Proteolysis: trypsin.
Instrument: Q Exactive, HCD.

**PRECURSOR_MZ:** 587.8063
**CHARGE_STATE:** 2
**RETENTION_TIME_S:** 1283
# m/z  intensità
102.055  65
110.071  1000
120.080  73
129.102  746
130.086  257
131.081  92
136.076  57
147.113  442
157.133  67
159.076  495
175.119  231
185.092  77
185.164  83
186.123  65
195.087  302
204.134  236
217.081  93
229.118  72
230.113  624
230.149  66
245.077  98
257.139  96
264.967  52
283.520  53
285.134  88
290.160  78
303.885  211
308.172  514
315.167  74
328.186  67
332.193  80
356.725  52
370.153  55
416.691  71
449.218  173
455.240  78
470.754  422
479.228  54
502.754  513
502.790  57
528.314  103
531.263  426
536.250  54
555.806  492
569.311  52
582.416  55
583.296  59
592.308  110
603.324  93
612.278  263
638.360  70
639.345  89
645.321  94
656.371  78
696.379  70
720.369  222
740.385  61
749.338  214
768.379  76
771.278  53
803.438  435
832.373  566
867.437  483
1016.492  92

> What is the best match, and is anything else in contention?
IGHFQLM(ox)QGK
How sure: 99%

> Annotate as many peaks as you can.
{"147.113": "y1", "204.134": "y2", "332.193": "y3", "479.228": "y4", "592.308": "y5", "720.369": "y6", "867.437": "y7", "502.754": "y8(2+)", "531.263": "y9(2+)", "308.172": "b3", "455.240": "b4", "583.296": "b5", "696.379": "b6", "129.102": "y1-H2O", "130.086": "y1-NH3", "186.123": "y2-H2O", "315.167": "y3-NH3", "528.314": "y5-CH4SO", "656.371": "y6-CH4SO", "803.438": "y7-CH4SO", "470.754": "y8-CH4SO(2+)", "290.160": "b3-H2O", "555.806": "parent-CH4SO(2+)", "536.250": "internal-FQLM(ox)", "110.071": "imm(H)", "120.080": "imm(F)"}

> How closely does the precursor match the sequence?
Calculated m/z 587.8055 implies an error of +1.3 ppm.

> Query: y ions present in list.
y1, y2, y3, y4, y5, y6, y7, y8 and y9.

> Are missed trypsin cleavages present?
It has none.